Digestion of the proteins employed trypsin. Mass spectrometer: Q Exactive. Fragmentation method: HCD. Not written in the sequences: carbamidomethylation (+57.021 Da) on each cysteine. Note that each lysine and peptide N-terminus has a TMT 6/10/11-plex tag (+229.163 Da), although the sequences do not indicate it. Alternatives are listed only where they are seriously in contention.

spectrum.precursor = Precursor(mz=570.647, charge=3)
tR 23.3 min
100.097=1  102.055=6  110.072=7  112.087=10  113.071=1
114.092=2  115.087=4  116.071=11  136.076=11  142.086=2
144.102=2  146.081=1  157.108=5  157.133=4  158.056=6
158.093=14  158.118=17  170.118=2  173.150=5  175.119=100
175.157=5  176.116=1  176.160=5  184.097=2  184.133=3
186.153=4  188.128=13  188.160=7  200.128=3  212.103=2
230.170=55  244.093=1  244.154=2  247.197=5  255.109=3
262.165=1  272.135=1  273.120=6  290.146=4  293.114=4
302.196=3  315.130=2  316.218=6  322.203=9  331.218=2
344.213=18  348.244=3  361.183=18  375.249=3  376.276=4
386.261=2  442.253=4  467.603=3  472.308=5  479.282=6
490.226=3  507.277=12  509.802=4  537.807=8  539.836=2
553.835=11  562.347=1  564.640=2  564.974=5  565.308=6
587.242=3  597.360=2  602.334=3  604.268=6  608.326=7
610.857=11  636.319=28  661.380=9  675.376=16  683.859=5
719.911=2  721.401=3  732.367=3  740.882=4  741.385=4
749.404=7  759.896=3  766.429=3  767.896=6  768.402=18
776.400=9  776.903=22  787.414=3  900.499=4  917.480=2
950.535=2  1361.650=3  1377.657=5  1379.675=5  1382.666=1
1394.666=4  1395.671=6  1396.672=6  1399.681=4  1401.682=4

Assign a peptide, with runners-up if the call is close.
NYEIKNEADR
Estimated confidence: 99%
Also possible: none

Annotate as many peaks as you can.
102.055: E immonium
112.087: R-NH3 immonium
136.076: Y immonium
157.108: y1-H2O
158.093: y1-NH3
175.119: y1
230.170: cleaved tag
244.093: int. NE
272.135: y2-H2O
273.120: y2-NH3
290.146: y2
293.114: int. YE
315.130: int. NEA
316.218: a1
344.213: b1
361.183: y3
472.308: int. KN
479.282: a2
490.226: y4
507.277: b2
537.807: y7 2+
553.835: b5 2+
564.640: parent-H2O 3+
564.974: parent-NH3 3+
565.308: parent-NH3 3+ isotope
587.242: y5-NH3
602.334: y8 2+
604.268: y5
608.326: a3
610.857: b6 2+
636.319: b3
675.376: b7 2+
683.859: y9 2+
749.404: b4
759.896: b9-NH3 2+
768.402: b9 2+

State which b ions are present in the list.
b1, b2, b3, b4, b5, b6, b7 and b9.

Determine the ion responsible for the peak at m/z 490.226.
The peak at m/z 490.226 is assigned to y4, which represents the last 4 residues (EADR), charge 1+.

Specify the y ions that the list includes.
y1, y2, y3, y4, y5, y7, y8 and y9.

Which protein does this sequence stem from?
Actin-related protein 2/3 complex subunit 3 (Arpc3, Q9JM76), residues 57 to 66.